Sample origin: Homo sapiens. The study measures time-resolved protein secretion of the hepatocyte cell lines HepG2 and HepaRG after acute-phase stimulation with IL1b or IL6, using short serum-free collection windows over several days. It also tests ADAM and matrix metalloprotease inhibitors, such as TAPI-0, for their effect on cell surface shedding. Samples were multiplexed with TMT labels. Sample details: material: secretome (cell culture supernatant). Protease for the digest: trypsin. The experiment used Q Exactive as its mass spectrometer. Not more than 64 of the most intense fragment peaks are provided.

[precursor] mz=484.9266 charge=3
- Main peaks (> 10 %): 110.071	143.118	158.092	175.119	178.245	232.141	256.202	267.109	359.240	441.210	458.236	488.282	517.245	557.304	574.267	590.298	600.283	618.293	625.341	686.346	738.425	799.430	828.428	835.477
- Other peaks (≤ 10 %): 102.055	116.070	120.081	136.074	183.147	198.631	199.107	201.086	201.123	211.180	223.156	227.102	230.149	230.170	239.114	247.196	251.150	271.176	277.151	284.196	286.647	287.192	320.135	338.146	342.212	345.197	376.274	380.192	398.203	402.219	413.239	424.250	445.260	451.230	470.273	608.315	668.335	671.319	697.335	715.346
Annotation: y1 +R (175.119), y3 +AL (359.240), y4 +E (488.282), y5 +H (625.341), y6 +L (738.425), y7 +P (835.477), b1 +(tmt)-D (345.197), b2 +G (402.219), b3 +D (517.245), b4 +T (618.293), b5 +P (715.346), b6 +L (828.428), y1-NH3 (158.092), y2-NH3 (271.176), y3-NH3 (342.212), y4-H2O (470.273), y5-NH3 (608.315), b4-H2O (600.283), b5-H2O (697.335), a4 (590.298), internal TP (199.107), internal EA (201.086), internal LH-CO (223.156), internal HE-CO (239.114), internal LH (251.150), internal HE (267.109), internal HEA-H2O (320.135), internal HEA (338.146), internal LHE (380.192), internal LHEA (451.230), Imm-E (102.055), Imm-H (110.071), whole tag (230.170)
Peptide matches:
- (tmt)-DGDTPLHEALR, secure
Modifications: a TMT 6/10/11-plex tag on the N-terminus | Chemical formula: C59[13C]4H102N17[15N]O21 | Theoretical neutral mass: 1451.7571 Da | Cleavages seen: 9 of 10 | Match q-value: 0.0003 | Protein match: E3 ubiquitin-protein ligase MIB1 (MIB1, Q86YT6) | Protein positions: 698-708 | Neutral mass: 1451.758 Da | Stretches of unproven order: A9-L10